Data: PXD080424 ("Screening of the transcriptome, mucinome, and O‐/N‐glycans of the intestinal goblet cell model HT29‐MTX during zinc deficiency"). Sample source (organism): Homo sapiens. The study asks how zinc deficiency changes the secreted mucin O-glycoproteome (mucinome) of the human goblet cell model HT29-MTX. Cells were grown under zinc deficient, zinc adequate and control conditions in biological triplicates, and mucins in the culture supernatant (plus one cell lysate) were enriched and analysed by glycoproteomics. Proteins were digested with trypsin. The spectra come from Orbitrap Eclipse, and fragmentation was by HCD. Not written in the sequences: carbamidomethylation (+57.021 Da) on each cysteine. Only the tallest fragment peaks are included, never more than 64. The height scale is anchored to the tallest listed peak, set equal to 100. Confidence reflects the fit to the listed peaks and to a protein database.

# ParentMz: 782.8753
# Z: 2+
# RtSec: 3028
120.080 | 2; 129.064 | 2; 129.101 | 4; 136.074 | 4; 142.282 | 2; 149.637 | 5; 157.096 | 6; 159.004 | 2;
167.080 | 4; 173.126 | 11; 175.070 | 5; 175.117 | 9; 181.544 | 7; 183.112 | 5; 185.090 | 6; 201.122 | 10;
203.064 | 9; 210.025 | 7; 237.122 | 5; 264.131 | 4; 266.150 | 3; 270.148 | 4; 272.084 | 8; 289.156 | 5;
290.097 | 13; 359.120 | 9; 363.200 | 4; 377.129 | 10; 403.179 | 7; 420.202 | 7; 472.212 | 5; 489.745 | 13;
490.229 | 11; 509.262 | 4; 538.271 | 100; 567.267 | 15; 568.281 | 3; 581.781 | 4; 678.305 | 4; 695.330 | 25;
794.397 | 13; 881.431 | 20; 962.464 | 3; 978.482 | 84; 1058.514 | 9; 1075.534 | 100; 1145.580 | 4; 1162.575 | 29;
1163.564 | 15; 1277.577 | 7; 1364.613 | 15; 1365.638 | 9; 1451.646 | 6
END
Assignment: ISSDSPPSVQFMNR
Match confidence: confident
Formula: C66H105N19O23S; Calculated mass: 1563.7351 Da; Mass error: +0.6 ppm; Intensity explained: 84%; Cleavages seen: 13 of 13; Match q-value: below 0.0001; Protein match: C-X-C motif chemokine 16 (CXCL16, Q9H2A7); Residues: 44-57; Organism: Homo sapiens; Neutral mass: 1563.736 Da; Residues whose order the peaks leave open: none
Peak identities: 120.080 [F immonium], 157.096 [internal SP-28], 167.080 [internal SP-18], 173.126 [a2], 175.070 [internal SS], 175.117 [y1], 183.112 [b2-18], 185.090 [internal SP], 201.122 [b2], 203.064 [internal SD], 270.148 [b3-18], 272.084 [internal SSD-18], 289.156 [y2], 290.097 [internal SSD], 377.129 [internal SSDS], 403.179 [b4], 420.202 [y3], 472.212 [b5-18], 489.745 [y8(2+)], 538.271 [y9(2+)], 567.267 [y4], 581.781 [y10(2+)], 678.305 [y5-17], 695.330 [y5], 794.397 [y6], 881.431 [y7], 978.482 [y8], 1058.514 [y9-17], 1075.534 [y9], 1162.575 [y10], 1277.577 [y11], 1364.613 [y12], 1451.646 [y13]